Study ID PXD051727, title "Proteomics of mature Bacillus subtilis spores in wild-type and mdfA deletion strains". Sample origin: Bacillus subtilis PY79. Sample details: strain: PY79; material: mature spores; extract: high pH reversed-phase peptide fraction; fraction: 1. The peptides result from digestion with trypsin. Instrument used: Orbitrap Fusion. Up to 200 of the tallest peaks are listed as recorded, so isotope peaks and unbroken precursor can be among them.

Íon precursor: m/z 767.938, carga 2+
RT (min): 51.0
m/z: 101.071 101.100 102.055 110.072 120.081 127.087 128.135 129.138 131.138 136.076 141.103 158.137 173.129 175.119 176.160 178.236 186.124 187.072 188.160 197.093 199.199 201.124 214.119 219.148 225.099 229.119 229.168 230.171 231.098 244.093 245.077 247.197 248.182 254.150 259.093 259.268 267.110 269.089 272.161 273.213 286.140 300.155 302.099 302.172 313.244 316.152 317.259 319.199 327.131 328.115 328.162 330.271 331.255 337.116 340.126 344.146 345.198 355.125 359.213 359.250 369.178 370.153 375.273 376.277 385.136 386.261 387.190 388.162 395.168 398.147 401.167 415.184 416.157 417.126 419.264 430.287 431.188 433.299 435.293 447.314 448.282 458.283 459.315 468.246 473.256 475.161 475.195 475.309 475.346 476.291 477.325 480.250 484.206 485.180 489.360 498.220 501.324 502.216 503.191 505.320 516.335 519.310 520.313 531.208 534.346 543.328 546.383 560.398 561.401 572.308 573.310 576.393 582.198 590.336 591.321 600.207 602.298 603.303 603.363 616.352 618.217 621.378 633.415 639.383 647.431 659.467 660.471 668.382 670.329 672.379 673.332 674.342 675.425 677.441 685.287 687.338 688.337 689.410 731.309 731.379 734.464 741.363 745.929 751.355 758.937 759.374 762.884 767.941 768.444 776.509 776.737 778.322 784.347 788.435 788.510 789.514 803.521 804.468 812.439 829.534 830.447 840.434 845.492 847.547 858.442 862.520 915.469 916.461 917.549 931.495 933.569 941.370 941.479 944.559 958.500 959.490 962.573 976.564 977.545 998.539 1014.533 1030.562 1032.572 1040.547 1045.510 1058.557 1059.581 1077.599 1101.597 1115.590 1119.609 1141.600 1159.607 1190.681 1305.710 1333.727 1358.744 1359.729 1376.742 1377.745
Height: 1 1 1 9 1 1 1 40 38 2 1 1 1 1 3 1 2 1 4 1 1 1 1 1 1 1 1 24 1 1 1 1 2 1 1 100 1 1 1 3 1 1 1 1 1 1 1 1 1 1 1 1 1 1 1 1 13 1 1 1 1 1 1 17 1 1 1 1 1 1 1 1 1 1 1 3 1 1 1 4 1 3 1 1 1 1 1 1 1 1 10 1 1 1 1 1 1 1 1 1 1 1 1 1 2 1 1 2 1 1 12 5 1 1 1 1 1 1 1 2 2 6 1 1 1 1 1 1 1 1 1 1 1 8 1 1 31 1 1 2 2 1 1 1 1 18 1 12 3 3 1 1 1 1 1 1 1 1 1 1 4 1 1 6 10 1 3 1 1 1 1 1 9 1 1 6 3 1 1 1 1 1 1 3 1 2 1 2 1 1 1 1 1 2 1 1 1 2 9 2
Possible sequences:
- (+229.16)-DLDDAVTVTK(+229.16), probability 99%
PTMs: a TMT 6/10/11-plex tag on the N-terminus and a TMT 6/10/11-plex tag on K10; Formula: C61[13C]8H117N13[15N]2O23; Share of listed intensity explained: 57%; Bond coverage: 9 of 9; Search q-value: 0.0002; Protein: Ribonuclease R (rnr, O32231); Organism: Bacillus subtilis; Neutral mass: 1533.861 Da
Annotated peaks:
129.138 reporter ion
131.138 reporter ion
688.337 b4
230.171 whole tag
759.374 b5
376.277 y1
345.198 b1
767.941 precursor++
573.310 b3
477.325 y2
858.442 b6
941.479 b7-H2O
677.441 y4
959.490 b7
847.547 y6
576.393 y3
830.447 a6
458.283 b2
962.573 y7
776.509 y5
768.444 precursor++ isotope
430.287 a2
1040.547 b8-H2O
1077.599 y8
1058.557 b8
1190.681 y9
731.379 a5
201.124 internal VT
415.184 internal LDDA
1159.607 b9
758.937 precursor-H2O++
670.329 b4-H2O
302.099 internal DDA
1030.562 a8
931.495 a7
1141.600 b9-H2O
229.119 internal LD
344.146 internal LDD
286.140 internal DAV
741.363 b5-H2O
128.135 reporter ion
459.315 y2-H2O
387.190 internal DAVT
187.072 internal DA
173.129 internal VT-CO
840.434 b6-H2O
272.161 internal AVT
944.559 y7-H2O
254.150 internal AVT-H2O
302.172 internal TVT
359.250 y1-NH3
829.534 y6-H2O
1059.581 y8-H2O
401.167 internal DDAV